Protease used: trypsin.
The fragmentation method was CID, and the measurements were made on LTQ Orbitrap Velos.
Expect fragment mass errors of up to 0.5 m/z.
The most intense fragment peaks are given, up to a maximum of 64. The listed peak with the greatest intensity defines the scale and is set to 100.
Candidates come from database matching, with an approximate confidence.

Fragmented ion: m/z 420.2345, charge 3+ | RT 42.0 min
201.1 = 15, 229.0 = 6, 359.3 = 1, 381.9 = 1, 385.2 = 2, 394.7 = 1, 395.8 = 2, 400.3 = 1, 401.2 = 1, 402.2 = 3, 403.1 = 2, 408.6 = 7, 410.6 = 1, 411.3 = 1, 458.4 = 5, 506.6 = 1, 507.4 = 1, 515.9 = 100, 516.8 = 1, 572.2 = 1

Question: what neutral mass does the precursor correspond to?
From (m/z − 1.00728) × 3 we get 1257.682 Da.

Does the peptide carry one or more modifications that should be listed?
No, there is none to report.

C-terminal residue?
K, that is, lysine.

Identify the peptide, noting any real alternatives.
DIDAIDKEIVK - 0.99

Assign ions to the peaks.
ion	m/z
a2	201.1
b2	229.0
y8++	458.4
y9++	515.9